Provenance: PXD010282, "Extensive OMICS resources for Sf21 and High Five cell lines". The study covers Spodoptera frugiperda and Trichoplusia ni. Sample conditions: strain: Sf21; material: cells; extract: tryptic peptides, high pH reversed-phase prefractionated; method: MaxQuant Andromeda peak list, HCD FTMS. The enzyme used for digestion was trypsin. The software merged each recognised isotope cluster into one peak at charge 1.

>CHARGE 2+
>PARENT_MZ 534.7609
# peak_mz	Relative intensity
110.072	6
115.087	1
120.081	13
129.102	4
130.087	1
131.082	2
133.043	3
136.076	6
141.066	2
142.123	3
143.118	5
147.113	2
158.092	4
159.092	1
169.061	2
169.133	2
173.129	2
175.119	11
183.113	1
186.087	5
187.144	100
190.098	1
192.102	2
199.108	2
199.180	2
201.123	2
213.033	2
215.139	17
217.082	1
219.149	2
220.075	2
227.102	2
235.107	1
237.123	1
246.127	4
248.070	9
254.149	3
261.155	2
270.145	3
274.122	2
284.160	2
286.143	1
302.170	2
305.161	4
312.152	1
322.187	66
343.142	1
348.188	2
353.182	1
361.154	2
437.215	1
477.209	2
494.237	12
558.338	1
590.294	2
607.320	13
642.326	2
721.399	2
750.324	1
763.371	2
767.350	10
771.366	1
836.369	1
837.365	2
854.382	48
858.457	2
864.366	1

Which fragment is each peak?
175.12: y1 +R
322.19: y2 +F
437.22: y3 +D
494.24: y4 +G
607.32: y5 +L
767.35: y6 +C(cam)
854.38: y7 +S
215.14: b2 +TL
302.17: b3 +S
158.09: y1-NH3
305.16: y2-NH3
477.21: y4-NH3
590.29: y5-NH3
750.32: y6-NH3
836.37: y7-H2O
284.16: b3-H2O
187.14: a2
173.13: int(LS-CO)
183.11: int(LS-H2O)
201.12: int(LS)
220.08: int(SC(cam)-CO)
246.13: int(C(cam)L-CO)
248.07: int(SC(cam))
274.12: int(C(cam)L)
343.14: int(LSC(cam)-H2O)
361.15: int(LSC(cam))
120.08: immonium F
133.04: immonium C(cam)

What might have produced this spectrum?
1. TLSC(cam)LGDFR: almost certain

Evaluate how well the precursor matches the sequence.
Theory gives m/z 534.7608; the error is then +0.2 ppm.